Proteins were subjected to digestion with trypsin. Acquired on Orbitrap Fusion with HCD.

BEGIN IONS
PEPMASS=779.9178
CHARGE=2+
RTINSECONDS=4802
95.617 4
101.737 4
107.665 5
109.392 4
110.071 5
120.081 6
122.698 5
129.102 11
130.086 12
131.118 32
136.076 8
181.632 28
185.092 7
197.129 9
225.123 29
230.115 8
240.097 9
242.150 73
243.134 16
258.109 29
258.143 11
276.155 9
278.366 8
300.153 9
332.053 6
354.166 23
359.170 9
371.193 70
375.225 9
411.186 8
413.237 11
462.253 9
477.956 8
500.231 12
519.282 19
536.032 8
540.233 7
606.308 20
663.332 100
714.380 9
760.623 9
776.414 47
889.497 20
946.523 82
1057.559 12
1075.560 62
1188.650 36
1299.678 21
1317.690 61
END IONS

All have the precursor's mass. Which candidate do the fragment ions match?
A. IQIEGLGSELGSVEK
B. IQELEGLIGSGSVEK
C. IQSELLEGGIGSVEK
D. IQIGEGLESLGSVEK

Option: B; peptide: IQELEGLIGSGSVEK. Matched b and y ions per candidate: 7 for A, 14 for B, 6 for C and 6 for D.

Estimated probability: 99%
Annotated peaks:
| m/z | ion |
|---|---|
| 276.155 | y2 |
| 375.225 | y3 |
| 462.253 | y4 |
| 519.282 | y5 |
| 606.308 | y6 |
| 663.332 | y7 |
| 776.414 | y8 |
| 889.497 | y9 |
| 946.523 | y10 |
| 1075.560 | y11 |
| 1188.650 | y12 |
| 1317.690 | y13 |
| 242.150 | b2 |
| 371.193 | b3 |
| 129.102 | y1-H2O |
| 130.086 | y1-NH3 |
| 258.143 | y2-H2O |
| 1057.559 | y11-H2O |
| 1299.678 | y13-H2O |
| 714.380 | y14-H2O++ |
| 225.123 | b2-NH3 |
| 354.166 | b3-NH3 |
| 230.115 | int. QE-CO |
| 240.097 | int. QE-H2O |
| 243.134 | int. EL |
| 258.109 | int. QE |
| 300.153 | int. LEG |
| 413.237 | int. LEGL |